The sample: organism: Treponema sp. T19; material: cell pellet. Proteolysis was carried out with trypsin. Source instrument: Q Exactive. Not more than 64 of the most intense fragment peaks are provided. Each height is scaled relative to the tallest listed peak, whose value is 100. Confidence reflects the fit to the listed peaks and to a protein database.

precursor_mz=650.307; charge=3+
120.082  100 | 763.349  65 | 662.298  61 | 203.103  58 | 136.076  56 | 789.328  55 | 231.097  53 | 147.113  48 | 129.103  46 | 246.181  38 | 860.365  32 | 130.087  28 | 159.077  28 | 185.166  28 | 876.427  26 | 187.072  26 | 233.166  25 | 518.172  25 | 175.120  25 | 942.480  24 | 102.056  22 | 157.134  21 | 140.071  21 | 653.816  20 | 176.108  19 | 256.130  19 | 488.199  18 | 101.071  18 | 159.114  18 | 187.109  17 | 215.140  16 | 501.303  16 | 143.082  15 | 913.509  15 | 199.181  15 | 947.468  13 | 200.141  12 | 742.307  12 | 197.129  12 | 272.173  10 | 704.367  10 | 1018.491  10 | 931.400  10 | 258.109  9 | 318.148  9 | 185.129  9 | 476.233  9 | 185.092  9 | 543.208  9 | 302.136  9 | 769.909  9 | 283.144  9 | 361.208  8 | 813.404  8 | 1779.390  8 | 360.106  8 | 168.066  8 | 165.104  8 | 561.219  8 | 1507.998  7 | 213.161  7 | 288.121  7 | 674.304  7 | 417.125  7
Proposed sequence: TEASDGIDAAAALTGEDDVK - secure, 99%
Chemical formula: C79H129N21O36
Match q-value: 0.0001
Protein: Lipoprotein (HMPREF9195_02135, A0AA87NQW1)
Residues: 44-63
Neutral mass: 1947.899 Da
Fragment matches: 102.06 = imm. E; 129.10 = y1-H2O; 130.09 = y1-NH3; 147.11 = y1; 203.10 = a2; 231.10 = b2; 246.18 = y2; 258.11 = int. DAA; 288.12 = int. EAS; 302.14 = b3; 360.11 = int. EDD; 361.21 = y3; 417.13 = int. GEDD; 476.23 = y4; 543.21 = b6-H2O; 561.22 = b6; 662.30 = y6; 674.30 = b7; 763.35 = y7; 789.33 = b8; 860.37 = b9; 876.43 = y8; 931.40 = b10; 947.47 = y9; 1018.49 = y10